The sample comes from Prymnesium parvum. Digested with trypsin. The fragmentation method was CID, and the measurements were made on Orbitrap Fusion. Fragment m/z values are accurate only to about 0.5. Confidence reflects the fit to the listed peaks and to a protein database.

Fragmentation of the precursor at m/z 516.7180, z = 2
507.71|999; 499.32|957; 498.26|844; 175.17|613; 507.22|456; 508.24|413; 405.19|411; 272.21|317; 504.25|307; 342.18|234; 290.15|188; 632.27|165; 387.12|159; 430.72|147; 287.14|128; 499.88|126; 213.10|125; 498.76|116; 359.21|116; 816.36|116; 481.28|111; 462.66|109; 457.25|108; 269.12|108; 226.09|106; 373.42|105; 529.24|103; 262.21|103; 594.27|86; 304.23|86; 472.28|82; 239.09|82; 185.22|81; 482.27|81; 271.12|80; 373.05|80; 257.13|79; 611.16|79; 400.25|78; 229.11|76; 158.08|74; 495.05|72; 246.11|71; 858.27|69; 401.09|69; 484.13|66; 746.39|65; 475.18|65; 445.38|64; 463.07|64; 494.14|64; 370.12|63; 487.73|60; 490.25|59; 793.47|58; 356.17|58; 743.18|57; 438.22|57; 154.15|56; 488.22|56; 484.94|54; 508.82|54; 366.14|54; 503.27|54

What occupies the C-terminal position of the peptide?
R, arginine.

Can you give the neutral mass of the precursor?
Result 1031.421 Da; calc: (m/z − 1.00728) × 2.

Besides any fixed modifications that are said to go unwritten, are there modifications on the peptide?
Modifications to report: none.

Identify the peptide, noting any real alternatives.
- GDNNQVDDR: secure

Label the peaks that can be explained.
507.71 → prec-18(2+)
175.17 → y(1)
405.19 → y(3)
504.25 → y(4)
290.15 → y(2)
632.27 → y(5)
387.12 → y(3)-18
430.72 → y(7)(2+)
287.14 → b(3)
269.12 → b(3)-18
529.24 → b(5)
611.16 → b(6)-17
158.08 → y(1)-17
858.27 → b(8)
746.39 → y(6)
743.18 → b(7)
488.22 → y(8)(2+)

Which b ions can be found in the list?
b3, b5, b7 and b8.